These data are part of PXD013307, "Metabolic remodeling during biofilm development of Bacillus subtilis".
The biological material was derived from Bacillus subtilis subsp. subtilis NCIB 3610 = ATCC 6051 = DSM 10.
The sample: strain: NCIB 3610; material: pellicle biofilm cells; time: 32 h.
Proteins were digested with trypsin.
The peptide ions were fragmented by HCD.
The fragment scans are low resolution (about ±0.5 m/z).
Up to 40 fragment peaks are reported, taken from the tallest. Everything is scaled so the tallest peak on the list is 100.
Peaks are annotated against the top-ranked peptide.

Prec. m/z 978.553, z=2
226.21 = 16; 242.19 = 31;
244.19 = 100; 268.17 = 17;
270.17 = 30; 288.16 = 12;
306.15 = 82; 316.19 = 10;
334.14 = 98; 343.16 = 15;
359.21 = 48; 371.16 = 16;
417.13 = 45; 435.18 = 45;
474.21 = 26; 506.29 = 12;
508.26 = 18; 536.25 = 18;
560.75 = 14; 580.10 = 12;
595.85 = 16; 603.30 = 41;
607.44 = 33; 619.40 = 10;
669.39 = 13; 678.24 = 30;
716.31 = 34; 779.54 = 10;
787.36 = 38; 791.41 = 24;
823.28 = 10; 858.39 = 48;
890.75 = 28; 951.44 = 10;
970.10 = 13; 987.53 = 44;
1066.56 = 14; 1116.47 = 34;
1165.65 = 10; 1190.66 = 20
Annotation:
mz,ion
244.19,y2 +PK
343.16,y3 +V
506.29,y4 +Y
619.40,y5 +L
951.44,y9
1066.56,y10 +N(+0.98)
1165.65,y11 +V
779.54,y15++
536.25,b5
607.44,b6 +A
678.24,b7 +A
791.41,b8 +L
890.75,b9 +V
1190.66,b13
595.85,b13++
669.39,b14++ +F
226.21,y2-H2O
268.17,b3-H2O
987.53,b10-H2O
371.16,a4
508.26,a5
Match: LTALHAALVN(+0.98)GGAFLYVPK [probable]
Modified residues: deamidation on N10
Monoisotopic mass: 1955.0880 Da
Intensity explained: 41%
Backbone bonds with an ion: 12 of 18
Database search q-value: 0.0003
Protein: Iron-sulfur cluster assembly protein SufD (sufD, O32165)
Protein's organism: Bacillus subtilis
Neutral mass: 1955.091 Da
Order not fixed by the main ion series: L1-L4, G11-A13, P18-K19